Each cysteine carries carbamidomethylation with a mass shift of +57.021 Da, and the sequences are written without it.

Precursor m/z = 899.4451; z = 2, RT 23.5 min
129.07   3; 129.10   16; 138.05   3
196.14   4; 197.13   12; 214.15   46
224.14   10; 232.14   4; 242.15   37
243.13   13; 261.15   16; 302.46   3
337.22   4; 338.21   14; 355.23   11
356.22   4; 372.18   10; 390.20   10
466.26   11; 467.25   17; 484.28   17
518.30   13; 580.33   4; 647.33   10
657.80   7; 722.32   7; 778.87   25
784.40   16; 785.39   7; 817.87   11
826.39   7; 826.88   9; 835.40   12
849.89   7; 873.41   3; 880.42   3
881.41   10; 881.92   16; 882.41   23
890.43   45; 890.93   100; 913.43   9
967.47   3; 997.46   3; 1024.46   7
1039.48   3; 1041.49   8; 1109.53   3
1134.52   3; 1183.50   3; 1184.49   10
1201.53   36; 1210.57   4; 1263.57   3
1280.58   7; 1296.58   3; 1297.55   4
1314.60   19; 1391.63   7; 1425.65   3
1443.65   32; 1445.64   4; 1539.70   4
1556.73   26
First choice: QIIEICQEHEKENK
Est. probability: 0.99
Modified residues: only the fixed ones
Monoisotopic mass: 1796.8727 Da
Share of listed intensity explained: 85%
Cleavages seen: 13 of 13
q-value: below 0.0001
Residues the ladder does not order: none
Matched peaks: 890.93 = precursor-NH3++ | 214.15 = a2 | 890.43 = precursor-H2O++ | 242.15 = b2 | 1201.53 = y9 | 1443.65 = y11 | 1556.73 = y12 | 778.87 = y12++ | 1314.60 = y10 | 484.28 = b4 | 467.25 = b4-NH3 | 261.15 = y2 | 129.10 = y1-H2O | 784.40 = y6 | 338.21 = b3-NH3 | 518.30 = y4 | 243.13 = internal IE | 835.40 = y13++ | 466.26 = b4-H2O | 355.23 = b3 | 817.87 = b13-NH3++ | 1184.49 = y9-NH3 | 390.20 = y3 | 224.14 = b2-H2O | 647.33 = y5 | 372.18 = y3-H2O | 913.43 = y7 | 1041.49 = y8 | 826.39 = b13++ | 722.32 = y11++ | 1391.63 = b11-NH3 | 1280.58 = b10 | 1024.46 = y8-NH3 | 657.80 = y10++ | 356.22 = internal IIE | 580.33 = b5-NH3 | 1297.55 = y10-NH3 | 1539.70 = y12-NH3 | 337.22 = b3-H2O | 1183.50 = y9-H2O | 1263.57 = b10-NH3 | 997.46 = b8-NH3 | 1296.58 = y10-H2O | 1134.52 = b9-NH3 | 1425.65 = y11-H2O

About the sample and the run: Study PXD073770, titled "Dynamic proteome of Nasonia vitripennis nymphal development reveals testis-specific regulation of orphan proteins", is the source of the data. The sample is from Nasonia vitripennis. The protease here was trypsin. The instrument used was Q Exactive HF.